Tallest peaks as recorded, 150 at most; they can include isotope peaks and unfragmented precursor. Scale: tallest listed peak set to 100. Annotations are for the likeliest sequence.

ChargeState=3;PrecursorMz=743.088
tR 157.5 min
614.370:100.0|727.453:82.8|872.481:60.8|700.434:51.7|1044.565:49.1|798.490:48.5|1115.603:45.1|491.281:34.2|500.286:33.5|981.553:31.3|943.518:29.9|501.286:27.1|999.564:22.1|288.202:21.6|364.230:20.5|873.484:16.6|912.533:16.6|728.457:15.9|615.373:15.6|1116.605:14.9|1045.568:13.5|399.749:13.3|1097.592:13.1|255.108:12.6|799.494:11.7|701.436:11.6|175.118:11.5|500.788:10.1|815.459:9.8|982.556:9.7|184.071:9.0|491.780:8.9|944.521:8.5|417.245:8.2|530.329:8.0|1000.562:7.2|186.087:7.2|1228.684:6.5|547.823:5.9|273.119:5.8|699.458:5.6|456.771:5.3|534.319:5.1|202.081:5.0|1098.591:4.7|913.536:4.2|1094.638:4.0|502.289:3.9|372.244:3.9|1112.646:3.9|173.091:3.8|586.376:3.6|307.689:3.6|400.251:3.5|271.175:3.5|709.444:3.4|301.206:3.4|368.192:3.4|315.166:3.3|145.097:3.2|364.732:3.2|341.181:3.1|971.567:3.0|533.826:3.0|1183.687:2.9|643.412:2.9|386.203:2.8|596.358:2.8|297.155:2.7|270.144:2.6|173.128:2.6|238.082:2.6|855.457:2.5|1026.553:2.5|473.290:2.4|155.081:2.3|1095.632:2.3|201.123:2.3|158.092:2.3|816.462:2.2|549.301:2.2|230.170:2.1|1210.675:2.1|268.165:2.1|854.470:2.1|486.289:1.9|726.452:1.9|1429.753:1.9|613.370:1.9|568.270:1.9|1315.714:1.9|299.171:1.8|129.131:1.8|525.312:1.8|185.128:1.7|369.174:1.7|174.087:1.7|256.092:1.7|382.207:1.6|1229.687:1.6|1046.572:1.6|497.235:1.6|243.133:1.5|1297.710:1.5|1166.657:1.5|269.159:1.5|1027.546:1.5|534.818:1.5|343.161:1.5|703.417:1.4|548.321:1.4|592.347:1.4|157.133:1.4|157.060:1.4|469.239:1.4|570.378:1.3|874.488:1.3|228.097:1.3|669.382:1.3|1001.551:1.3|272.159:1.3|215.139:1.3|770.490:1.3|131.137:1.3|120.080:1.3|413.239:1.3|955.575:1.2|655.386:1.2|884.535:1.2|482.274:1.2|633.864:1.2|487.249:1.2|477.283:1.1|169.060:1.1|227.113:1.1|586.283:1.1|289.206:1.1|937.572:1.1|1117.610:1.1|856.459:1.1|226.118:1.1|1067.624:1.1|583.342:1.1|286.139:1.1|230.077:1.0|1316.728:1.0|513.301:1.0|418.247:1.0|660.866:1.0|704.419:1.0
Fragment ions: 129.13 reporter ion | 131.14 reporter ion | 145.10 int AT-CO | 155.08 int AT-H2O | 157.13 int IA-CO | 158.09 y1-NH3 | 173.09 int AT | 173.13 int SL-CO | 174.09 int NS-CO | 175.12 y1 | 184.07 int NS-H2O | 185.13 int IA | 186.09 int AN | 201.12 int SL | 202.08 int NS | 215.14 int EL-CO | 230.08 int GDG | 230.17 whole tag | 243.13 int EL | 255.11 int ANS-H2O | 271.18 y2-NH3 | 272.16 int SLA | 273.12 int ANS | 286.14 int DGL | 288.20 y2 | 289.21 y2 M+1 | 297.16 int NSL-H2O | 299.17 int IAN | 301.21 b1 | 315.17 int NSL | 343.16 int GDGL | 372.24 b2 | 386.20 int IANS | 413.24 int GLIE | 417.25 y3 | 418.25 y3 M+1 | 473.29 a3 | 513.30 y4-NH3 | 530.33 y4 | 549.30 y11-H2O 2+ | 586.38 a4 | 596.36 b4-H2O | 614.37 b4 | 615.37 b4 M+1 | 643.41 y5 | 699.46 a5 | 700.43 y6 | 701.44 y6 M+1 | 709.44 b5-H2O | 727.45 b5 | 728.46 b5 M+1 | 770.49 a6 | 798.49 b6 | 799.49 b6 M+1 | 815.46 y7 | 816.46 y7 M+1 | 854.47 y8-H2O | 855.46 y8-NH3 | 856.46 y8-NH3 M+1 | 872.48 y8 | 873.48 y8 M+1 | 874.49 y8 M+2 | 884.54 a7 | 912.53 b7 | 913.54 b7 M+1 | 943.52 y9 | 944.52 y9 M+1 | 971.57 a8 | 981.55 b8-H2O | 982.56 b8-H2O M+1 | 999.56 b8 | 1000.56 b8 M+1 | 1026.55 y10-H2O | 1044.57 y10 | 1045.57 y10 M+1 | 1046.57 y10 M+2 | 1094.64 b9-H2O | 1095.63 b9-H2O M+1 | 1097.59 y11-H2O | 1098.59 y11-H2O M+1 | 1112.65 b9 | 1115.60 y11 | 1116.61 y11 M+1 | 1117.61 y11 M+2 | 1166.66 b10-NH3 | 1183.69 b10 | 1210.68 y12-H2O | 1228.68 y12 | 1229.69 y12 M+1 | 1297.71 y13-H2O | 1315.71 y13 | 1316.73 y13 M+1 | 1429.75 y14
Putative IDs: {"[TMT6plex]-AAELIANSLATAGDGLIELR": 0.99}
Modified residues: a TMT 6/10/11-plex tag on the N-terminus; Formula: C94[13C]4H168N25[15N]O32; Calculated monoisotopic mass: 2226.2423 Da; Backbone bonds with an ion: 18 of 19; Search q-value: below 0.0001; Species: Felis catus; Observed mass: 2226.242 Da; Stretches of unproven order: E3-L4

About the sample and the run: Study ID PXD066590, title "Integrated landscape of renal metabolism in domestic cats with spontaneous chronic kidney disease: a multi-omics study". The origin of the sample is Felis catus. Conditions of this sample: material: kidney cortex. The protease used was trypsin. Data acquired on Orbitrap Fusion Lumos.